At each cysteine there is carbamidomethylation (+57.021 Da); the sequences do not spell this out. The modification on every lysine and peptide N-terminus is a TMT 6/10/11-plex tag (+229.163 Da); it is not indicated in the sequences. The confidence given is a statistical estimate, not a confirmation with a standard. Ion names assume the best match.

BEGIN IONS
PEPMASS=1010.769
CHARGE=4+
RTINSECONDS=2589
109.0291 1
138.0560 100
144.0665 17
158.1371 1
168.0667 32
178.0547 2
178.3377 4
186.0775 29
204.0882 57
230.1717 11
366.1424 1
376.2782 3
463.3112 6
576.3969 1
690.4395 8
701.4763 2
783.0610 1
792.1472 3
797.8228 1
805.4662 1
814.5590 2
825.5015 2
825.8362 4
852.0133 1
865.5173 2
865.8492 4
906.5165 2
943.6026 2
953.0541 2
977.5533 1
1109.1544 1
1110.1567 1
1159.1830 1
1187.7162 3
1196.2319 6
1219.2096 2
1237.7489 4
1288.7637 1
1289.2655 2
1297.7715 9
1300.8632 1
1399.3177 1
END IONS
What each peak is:
mz,ion
138.0560,oxonium HexNAc fragment
144.0665,oxonium HexNAc fragment
168.0667,oxonium HexNAc-2H2O
186.0775,oxonium HexNAc-H2O
204.0882,oxonium HexNAc
230.1717,whole tag
366.1424,oxonium HexHexNAc
376.2782,y1
463.3112,y2
576.3969,y3
690.4395,y4
701.4763,b2
797.8228,Y0+++
805.4662,y5
814.5590,b3
865.5173,Y1+++
865.8492,Y1+++ 13C
906.5165,y6
943.6026,b4
977.5533,y7
1196.2319,Y0++
1297.7715,Y1++
1300.8632,b5
1399.3177,Y2++
Best hit: NKLEKNATDNISK, glycosylated (about 1648 Da of glycan, composition uncertain), taking the precursor as the M+1 isotope peak
Estimated confidence: highly likely
Lower-ranked matches: none found

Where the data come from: The study covers Homo sapiens and Rattus norvegicus. Protein digestion was performed with trypsin. Peptides were fragmented with HCD and the spectra were recorded on Orbitrap Fusion Lumos.